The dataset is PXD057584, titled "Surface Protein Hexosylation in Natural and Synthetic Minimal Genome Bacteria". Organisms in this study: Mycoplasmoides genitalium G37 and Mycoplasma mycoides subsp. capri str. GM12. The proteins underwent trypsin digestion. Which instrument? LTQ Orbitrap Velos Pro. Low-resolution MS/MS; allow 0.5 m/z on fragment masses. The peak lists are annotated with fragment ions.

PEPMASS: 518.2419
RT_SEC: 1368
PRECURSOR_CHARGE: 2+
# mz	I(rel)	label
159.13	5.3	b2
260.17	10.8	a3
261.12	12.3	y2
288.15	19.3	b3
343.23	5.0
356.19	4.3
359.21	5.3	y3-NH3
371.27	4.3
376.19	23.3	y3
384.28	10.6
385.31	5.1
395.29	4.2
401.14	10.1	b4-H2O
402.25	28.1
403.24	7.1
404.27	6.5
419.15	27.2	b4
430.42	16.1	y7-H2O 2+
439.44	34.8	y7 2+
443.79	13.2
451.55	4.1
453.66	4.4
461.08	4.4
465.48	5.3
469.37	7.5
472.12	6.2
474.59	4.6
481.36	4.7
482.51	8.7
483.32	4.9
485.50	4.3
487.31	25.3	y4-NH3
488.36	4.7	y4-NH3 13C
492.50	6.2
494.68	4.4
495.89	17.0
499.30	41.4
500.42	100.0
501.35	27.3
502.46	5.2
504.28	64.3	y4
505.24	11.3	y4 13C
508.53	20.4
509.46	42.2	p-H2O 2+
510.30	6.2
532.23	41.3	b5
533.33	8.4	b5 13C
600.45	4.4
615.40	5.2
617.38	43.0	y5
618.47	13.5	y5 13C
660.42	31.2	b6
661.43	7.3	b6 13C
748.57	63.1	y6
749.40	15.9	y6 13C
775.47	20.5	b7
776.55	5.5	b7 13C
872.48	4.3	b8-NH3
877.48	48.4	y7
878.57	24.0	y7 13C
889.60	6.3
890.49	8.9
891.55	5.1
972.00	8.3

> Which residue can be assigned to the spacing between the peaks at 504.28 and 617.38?
They sit 113.10 apart, and that matches leucine or isoleucine (L/I) (residue mass 113.08).

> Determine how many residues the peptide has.
9 residues.

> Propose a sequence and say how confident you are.
SAEMIQDNK
Reliability: almost certain
Could also be: none in contention